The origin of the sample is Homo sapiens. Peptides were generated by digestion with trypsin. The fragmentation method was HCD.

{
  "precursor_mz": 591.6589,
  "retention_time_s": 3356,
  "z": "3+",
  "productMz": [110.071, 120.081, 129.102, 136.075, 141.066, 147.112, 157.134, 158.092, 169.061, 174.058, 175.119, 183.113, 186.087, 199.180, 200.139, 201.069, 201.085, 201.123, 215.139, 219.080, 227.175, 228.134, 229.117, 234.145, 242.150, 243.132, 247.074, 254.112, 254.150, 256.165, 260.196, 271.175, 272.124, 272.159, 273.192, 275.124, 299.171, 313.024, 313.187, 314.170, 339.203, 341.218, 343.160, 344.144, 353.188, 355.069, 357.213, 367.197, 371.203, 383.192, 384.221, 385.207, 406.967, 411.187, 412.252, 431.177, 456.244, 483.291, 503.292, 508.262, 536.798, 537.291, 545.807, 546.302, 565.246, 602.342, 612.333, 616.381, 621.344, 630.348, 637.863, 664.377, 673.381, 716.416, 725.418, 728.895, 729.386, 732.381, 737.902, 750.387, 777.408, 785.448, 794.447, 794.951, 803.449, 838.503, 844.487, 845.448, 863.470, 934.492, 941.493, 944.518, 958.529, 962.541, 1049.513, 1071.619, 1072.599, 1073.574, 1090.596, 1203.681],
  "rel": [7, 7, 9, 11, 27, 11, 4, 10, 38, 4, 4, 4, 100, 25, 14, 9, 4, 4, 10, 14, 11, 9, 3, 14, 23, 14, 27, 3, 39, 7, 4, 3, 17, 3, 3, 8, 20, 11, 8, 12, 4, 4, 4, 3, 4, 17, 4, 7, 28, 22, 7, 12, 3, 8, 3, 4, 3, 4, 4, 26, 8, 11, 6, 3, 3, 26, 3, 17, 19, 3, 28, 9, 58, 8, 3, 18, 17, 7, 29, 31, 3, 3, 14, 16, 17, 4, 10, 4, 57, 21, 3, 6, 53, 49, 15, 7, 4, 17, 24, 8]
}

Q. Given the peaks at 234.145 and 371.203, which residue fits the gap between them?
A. Gap 137.058: histidine (H), residue mass 137.059.

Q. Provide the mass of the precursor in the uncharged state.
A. It is 1771.955 Da, since (m/z − 1.00728) × 3 gives that value.

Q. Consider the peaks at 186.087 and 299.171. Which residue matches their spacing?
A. Between the peaks lies a gap of 113.084, matching leucine or isoleucine (L/I), for which the residue mass is 113.084.

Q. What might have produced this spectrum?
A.
1. ANLQ(deam)AALQVLELHHSK	high

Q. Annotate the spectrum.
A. 110.071 (Imm-H) | 129.102 (y1-18) | 147.112 (y1) | 158.092 (a2) | 169.061 (b2-17) | 186.087 (b2) | 200.139 (NL-28 internal) | 201.085 (Q(deam)A internal) | 215.139 (LQ(deam)-28 internal) | 228.134 (NL internal) | 234.145 (y2) | 242.150 (LQ internal) | 243.132 (LQ(deam) internal) | 256.165 (AAL internal) | 271.175 (a3) | 272.124 (Q(deam)AA internal) | 275.124 (HH internal) | 299.171 (b3) | 313.187 (ALQ internal) | 314.170 (LQ(deam)A internal) | 341.218 (LQV internal) | 353.188 (y3-18) | 371.203 (y3) | 384.221 (AALQ internal) | 385.207 (LQ(deam)AA internal) | 411.187 (b4-17) | 412.252 (ALQV internal) | 508.262 (y4) | 536.798 (y9-18^2+) | 537.291 (y9-17^2+) | 545.807 (y9^2+) | 602.342 (y10^2+) | 621.344 (y5) | 637.863 (y11^2+) | 664.377 (y12-18^2+) | 673.381 (y12^2+) | 728.895 (y13-18^2+) | 729.386 (y13-17^2+) | 732.381 (y6-18) | 737.902 (y13^2+) | 750.387 (y6) | 794.447 (y14^2+) | 794.951 (y14^2+ 13C) | 863.470 (y7) | 962.541 (y8) | 1073.574 (y9-17) | 1090.596 (y9) | 1203.681 (y10)

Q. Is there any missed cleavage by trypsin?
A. There are none.

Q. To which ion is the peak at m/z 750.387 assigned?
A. The ion observed at m/z 750.387 is y6. It represents the last 6 residues (ELHHSK), charge 1+.

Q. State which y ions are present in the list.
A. y1, y2, y3, y4, y5, y6, y7, y8, y9, y10, y11, y12, y13 and y14.

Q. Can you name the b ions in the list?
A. b2 and b3.